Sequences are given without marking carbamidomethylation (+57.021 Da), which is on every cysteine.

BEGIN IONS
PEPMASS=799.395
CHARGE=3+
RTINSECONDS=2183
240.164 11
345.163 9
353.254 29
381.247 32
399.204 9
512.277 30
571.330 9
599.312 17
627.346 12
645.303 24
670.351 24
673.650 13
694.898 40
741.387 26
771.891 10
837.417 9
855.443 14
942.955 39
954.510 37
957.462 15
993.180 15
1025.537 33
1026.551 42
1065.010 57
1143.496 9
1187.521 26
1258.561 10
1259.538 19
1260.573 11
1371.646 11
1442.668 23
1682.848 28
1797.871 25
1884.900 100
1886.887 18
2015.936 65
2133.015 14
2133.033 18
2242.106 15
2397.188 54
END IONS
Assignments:
- 399.204: y3 +HDK
- 512.277: y4 +L
- 670.351: y6 +AS
- 741.387: y7 +A
- 957.462: y9 +DT
- 1187.521: y11 +DD
- 1258.561: y12 +A
- 1371.646: y13 +I
- 1442.668: y14 +A
- 942.955: y18++
- 2015.936: y19 +M
- 1065.010: y20++ +L
- 2242.106: y21 +I
- 381.247: b4
- 599.312: b6 +MS
- 855.443: b8 +QQ
- 954.510: b9 +V
- 1025.537: b10 +A
- 1797.871: b18
- 1884.900: b19 +S
- 837.417: b8-H2O
- 353.254: a4
- 571.330: a6
Interpretation: GPILMSQQVAIADDDTAASLHDK (almost certain)
Modifications: none
Elemental formula: C101H166N28O37S
Matched intensity: 65%
Cleavages seen: 16 of 22
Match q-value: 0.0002
Neutral mass: 2395.163 Da
Order not shown by the fragments: G1-P2, D15-T16, H21-K23

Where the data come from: Source species: Caulobacter vibrioides NA1000. Experimental condition: strain: NA1000; medium: PYE. Peptides were produced with trypsin as the protease. Instrument of acquisition: timsTOF Pro.